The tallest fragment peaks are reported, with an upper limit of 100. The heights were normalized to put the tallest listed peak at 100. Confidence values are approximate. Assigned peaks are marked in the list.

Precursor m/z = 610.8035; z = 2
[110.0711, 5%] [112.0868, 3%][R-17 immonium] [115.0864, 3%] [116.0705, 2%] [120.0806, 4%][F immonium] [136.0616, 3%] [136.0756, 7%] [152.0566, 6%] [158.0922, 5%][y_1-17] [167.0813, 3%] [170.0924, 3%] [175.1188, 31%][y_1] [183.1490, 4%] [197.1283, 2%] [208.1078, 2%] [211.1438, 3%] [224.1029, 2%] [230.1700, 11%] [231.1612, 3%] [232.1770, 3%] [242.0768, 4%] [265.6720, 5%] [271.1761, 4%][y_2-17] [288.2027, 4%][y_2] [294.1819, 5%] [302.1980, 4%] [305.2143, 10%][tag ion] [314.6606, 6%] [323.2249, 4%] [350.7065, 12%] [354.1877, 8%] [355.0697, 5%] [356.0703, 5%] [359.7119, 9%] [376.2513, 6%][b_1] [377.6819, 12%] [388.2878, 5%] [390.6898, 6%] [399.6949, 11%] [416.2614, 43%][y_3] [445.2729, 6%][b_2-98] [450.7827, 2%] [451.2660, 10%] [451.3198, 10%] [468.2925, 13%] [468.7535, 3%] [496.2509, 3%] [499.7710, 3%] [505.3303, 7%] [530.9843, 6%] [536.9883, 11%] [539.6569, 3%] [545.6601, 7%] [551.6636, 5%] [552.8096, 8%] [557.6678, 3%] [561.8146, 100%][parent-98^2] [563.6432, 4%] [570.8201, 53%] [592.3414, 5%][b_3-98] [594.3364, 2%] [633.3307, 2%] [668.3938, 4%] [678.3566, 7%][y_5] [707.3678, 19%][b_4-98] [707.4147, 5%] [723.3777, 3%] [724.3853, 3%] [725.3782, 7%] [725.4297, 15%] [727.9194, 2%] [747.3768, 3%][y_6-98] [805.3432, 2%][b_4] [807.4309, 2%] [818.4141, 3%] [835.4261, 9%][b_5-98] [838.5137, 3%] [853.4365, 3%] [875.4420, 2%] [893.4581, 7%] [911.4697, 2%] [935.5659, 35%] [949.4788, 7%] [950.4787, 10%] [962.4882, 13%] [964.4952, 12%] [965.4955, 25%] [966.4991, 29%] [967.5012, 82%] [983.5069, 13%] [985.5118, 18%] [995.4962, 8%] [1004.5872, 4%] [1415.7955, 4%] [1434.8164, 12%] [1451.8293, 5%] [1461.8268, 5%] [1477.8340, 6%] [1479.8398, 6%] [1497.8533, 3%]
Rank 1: [TMTpro]-AS[Phospho]FDQLR (very high)
PTMs: a TMTpro tag on the N-terminus and phosphorylation on S2; Chemical formula: C44[13C]7H83N12[15N]2O18P; Precursor error: +0.1 ppm; Explained intensity: 28%; Bond coverage: 5 of 6; Protein match: Ankyrin repeat domain-containing protein 11 (Ankrd11, E9Q4F7); Protein's organism: Mus musculus; Precursor neutral mass: 1219.592 Da; Order not fixed by the main ion series: F3-D4

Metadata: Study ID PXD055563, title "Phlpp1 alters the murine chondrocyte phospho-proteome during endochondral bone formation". Sampled organism(s): Mus musculus. Recorded for this sample: material: chondrocytes; extract: phosphopeptide enriched (Fe-NTA); fraction: 02. Proteolytic enzyme: trypsin. These spectra were measured on Orbitrap Fusion Lumos.